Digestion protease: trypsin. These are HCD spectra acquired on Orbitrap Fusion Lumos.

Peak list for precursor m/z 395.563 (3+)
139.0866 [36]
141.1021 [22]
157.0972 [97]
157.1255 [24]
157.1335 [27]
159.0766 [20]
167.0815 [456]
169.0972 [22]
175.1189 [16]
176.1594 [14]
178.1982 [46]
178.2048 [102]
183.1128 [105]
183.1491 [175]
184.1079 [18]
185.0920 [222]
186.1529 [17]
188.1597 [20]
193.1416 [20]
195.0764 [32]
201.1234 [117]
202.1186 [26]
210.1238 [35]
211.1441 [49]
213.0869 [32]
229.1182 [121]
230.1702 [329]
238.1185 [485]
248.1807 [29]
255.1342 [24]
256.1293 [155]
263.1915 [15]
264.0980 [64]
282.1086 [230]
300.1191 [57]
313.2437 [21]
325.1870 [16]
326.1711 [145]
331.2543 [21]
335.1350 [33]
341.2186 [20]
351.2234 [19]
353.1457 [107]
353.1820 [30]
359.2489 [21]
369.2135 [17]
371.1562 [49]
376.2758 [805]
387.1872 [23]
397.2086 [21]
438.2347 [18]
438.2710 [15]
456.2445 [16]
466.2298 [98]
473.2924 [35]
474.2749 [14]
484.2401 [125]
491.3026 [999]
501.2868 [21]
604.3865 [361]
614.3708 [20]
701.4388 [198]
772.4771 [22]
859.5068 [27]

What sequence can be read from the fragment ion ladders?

Taking the precursor at m/z 395.563 with its charge of 3+, we get a neutral mass of 1183.667 Da.

y ions: C-terminus first, starting mass water plus a proton (19.018):
y1 376.2758: +357.2580 = K(+229.16)
y2 491.3026: +115.0268 = D
y3 604.3865: +113.0839 = L/I
y4 701.4388: +97.0523 = P
y5 772.4771: +71.0383 = A
y6 859.5068: +87.0297 = S
MH+ - last y ion: 325.17 = an unread stretch

b ions read from the N-terminal end; the starting point is a proton (1.007):
b2 229.1182: +228.1109 = maybe D + L/I, or E + V, or M + P; order not shown
b3 326.1711: +97.0529 = P
b5 484.2401: +158.0690 = maybe A + S, or G + T; order not shown

Sequence with mass gaps: <228.1109>PSAPLDK[TMT6plex]. I and L are not distinguished.

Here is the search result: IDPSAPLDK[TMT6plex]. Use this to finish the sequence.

228.1109 Da is ID, whose residues add up to 228.111.
The whole peptide comes to 1183.665 Da, against 1183.667 measured.

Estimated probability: 0.99
Identified fragments: 376.2758 = y1; 491.3026 = y2; 604.3865 = y3; 701.4388 = y4; 351.2234 = y4(2+); 772.4771 = y5; 859.5068 = y6; 229.1182 = b2; 326.1711 = b3; 484.2401 = b5; 359.2489 = y1-NH3; 473.2924 = y2-H2O; 474.2749 = y2-NH3; 466.2298 = b5-H2O; 201.1234 = a2; 456.2445 = a5; 141.1021 = int(AP-CO); 157.0972 = int(PS-CO); 159.0766 = int(SA); 167.0815 = int(PS-H2O); 169.0972 = int(AP); 183.1491 = int(PL-CO); 185.0920 = int(PS); 211.1441 = int(PL); 213.0869 = int(DP); 238.1185 = int(PSA-H2O); 256.1293 = int(PSA); 282.1086 = int(DPS-H2O); 300.1191 = int(DPS); 353.1820 = int(PSAP); 369.2135 = int(SAPL); 371.1562 = int(DPSA); 397.2086 = int(APLD); 230.1702 = intact tag